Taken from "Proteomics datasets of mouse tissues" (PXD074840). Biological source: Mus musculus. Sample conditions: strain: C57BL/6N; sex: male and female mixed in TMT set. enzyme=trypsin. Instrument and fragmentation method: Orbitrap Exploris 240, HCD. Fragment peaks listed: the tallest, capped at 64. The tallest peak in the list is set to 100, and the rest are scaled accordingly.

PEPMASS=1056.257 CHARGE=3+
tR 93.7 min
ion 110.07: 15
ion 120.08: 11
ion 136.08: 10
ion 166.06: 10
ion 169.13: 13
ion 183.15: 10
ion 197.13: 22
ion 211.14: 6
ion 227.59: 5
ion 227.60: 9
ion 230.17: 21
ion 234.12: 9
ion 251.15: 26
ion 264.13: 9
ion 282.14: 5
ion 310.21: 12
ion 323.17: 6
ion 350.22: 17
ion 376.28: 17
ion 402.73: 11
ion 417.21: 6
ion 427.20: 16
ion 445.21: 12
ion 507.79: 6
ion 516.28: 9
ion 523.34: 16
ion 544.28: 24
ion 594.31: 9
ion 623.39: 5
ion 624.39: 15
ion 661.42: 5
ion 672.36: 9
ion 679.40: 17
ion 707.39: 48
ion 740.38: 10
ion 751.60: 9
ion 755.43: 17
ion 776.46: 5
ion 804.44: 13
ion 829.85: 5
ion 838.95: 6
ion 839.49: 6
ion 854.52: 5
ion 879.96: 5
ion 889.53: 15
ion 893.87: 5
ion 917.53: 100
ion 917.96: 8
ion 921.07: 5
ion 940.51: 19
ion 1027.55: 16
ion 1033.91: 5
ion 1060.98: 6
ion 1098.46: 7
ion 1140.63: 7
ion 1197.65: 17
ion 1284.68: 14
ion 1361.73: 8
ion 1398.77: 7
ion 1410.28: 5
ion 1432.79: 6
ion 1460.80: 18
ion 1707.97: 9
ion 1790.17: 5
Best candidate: [TMT6plex]-YSGGLPLPPSYVPVILSGLSGQMTFK[TMT6plex]
ID confidence: 99%
Modifications: a TMT 6/10/11-plex tag on the N-terminus and a TMT 6/10/11-plex tag on K26
Theoretical neutral mass: 3165.7554 Da
Protein match: UDP-glucuronosyltransferase (Ugt2b36, Q3UEP4)
Residues: 184-209
Order not fixed by the main ion series: Y1-G4, P8-Y11, P13-L16, G21-Q22
Matched peaks:
mz,ion
120.08,imm F
136.08,imm Y
169.13,int VP-CO
183.15,int LP-CO
197.13,int VP
211.14,int LP
230.17,tag ion
264.13,int PPS-H2O
282.14,int PPS
310.21,int PVI
376.28,y1
445.21,int PPSY
523.34,y2
544.28,int PPSYV
594.31,b4
624.39,y3
679.40,a5
707.39,b5
755.43,y4
804.44,b6
889.53,a7
917.53,b7
940.51,y6
1027.55,y7
1140.63,y8
1197.65,y9
1284.68,y10
1361.73,b11
1460.80,b12